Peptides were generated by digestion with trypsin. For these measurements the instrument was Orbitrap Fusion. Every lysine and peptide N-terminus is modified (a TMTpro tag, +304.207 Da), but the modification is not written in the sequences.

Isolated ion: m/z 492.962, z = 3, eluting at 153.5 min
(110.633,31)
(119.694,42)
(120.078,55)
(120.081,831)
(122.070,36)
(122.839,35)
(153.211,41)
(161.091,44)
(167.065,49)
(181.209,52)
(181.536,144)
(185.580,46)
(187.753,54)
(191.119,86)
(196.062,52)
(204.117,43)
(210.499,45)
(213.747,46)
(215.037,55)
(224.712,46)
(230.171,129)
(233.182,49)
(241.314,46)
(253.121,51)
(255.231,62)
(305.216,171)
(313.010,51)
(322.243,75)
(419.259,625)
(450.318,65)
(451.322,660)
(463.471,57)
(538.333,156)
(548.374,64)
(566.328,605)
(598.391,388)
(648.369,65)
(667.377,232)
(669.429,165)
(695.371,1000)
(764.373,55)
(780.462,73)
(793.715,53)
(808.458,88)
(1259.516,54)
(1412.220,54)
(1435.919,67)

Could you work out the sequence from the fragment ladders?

Precursor m/z 492.962, charge 3+, neutral mass 1475.864 Da.

Reading the y ions from the C-terminus, with water plus a proton (19.018) as the start:
y1 451.322: +432.304 = K(+304.21)
y2 598.391: +147.069 = F
y3 669.429: +71.038 = A
From the last y ion to the whole peptide (MH+): 807.44 = a stretch of undetermined residues

b series | from N-terminus | start H+ (1.007):
b1 419.259: +418.252 = N with the terminal +304.21
b2 566.328: +147.069 = F
b3 695.371: +129.043 = E
b4 808.458: +113.087 = L/I
From the last b ion to the whole peptide (MH+, less water): 650.40 = a stretch of undetermined residues

The assignment is NFEIAFK, and calculation gives its mass as 1475.863 Da. The mass differences alone cannot distinguish L from I.

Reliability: confident, 99%
Ion assignments:
imm. F	120.081
tag ion	305.216
b1	419.259
y1	451.322
a2	538.333
b2	566.328
y2	598.391
a3	667.377
y3	669.429
b3	695.371
a4	780.462
b4	808.458